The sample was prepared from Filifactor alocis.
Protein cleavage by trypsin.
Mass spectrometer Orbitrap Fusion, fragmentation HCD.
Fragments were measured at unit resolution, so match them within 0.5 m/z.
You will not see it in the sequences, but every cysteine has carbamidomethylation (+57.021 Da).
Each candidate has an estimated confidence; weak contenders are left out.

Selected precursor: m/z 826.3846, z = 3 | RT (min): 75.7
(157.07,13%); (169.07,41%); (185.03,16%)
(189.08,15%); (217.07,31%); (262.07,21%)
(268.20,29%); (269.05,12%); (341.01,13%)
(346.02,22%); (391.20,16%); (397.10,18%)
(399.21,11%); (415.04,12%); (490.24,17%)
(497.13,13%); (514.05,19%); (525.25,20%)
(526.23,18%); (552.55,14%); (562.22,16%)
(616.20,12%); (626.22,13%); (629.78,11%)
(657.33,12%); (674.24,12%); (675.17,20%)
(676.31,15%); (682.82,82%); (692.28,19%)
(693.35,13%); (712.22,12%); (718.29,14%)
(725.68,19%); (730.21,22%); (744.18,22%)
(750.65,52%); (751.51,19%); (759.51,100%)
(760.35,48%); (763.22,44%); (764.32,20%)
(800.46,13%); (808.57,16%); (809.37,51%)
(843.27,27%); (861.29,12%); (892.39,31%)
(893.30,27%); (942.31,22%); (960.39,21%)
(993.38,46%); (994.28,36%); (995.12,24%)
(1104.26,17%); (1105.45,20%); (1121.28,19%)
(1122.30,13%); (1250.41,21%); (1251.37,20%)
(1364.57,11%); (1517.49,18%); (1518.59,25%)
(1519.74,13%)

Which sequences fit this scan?
SEETDLSVVPAVEQTEASDVEDK
Est. probability: 99%

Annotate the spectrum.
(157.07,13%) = ?; (169.07,41%) = ?; (185.03,16%) = ?
(189.08,15%) = a2; (217.07,31%) = b2; (262.07,21%) = y2
(268.20,29%) = ?; (269.05,12%) = ?; (341.01,13%) = ?
(346.02,22%) = b3; (391.20,16%) = y3; (397.10,18%) = ?
(399.21,11%) = ?; (415.04,12%) = ?; (490.24,17%) = y4
(497.13,13%) = y9 2+; (514.05,19%) = ?; (525.25,20%) = ?
(526.23,18%) = ?; (552.55,14%) = ?; (562.22,16%) = b5
(616.20,12%) = ?; (626.22,13%) = y11 2+; (629.78,11%) = ?
(657.33,12%) = ?; (674.24,12%) = y6-H2O; (675.17,20%) = b6 or y12 2+
(676.31,15%) = ?; (682.82,82%) = ?; (692.28,19%) = y6
(693.35,13%) = ?; (712.22,12%) = ?; (718.29,14%) = ?
(725.68,19%) = ?; (730.21,22%) = ?; (744.18,22%) = b7-H2O
(750.65,52%) = ?; (751.51,19%) = ?; (759.51,100%) = y14 2+
(760.35,48%) = ?; (763.22,44%) = y7; (764.32,20%) = y7 iso1
(800.46,13%) = ?; (808.57,16%) = ?; (809.37,51%) = y15 2+
(843.27,27%) = b8-H2O; (861.29,12%) = b8; (892.39,31%) = y8
(893.30,27%) = ?; (942.31,22%) = b9-H2O; (960.39,21%) = b9
(993.38,46%) = y9; (994.28,36%) = y9 iso1; (995.12,24%) = ?
(1104.26,17%) = ?; (1105.45,20%) = ?; (1121.28,19%) = ?
(1122.30,13%) = ?; (1250.41,21%) = y11; (1251.37,20%) = y11 iso1
(1364.57,11%) = ?; (1517.49,18%) = ?; (1518.59,25%) = ?
(1519.74,13%) = ?

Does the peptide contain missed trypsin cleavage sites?
There are none.

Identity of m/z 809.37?
mz=809.37; ion=y15 2+; description=the last 15 residues (VPAVEQTEASDVEDK), charge 2+

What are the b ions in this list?
b2, b3, b5, b8 and b9.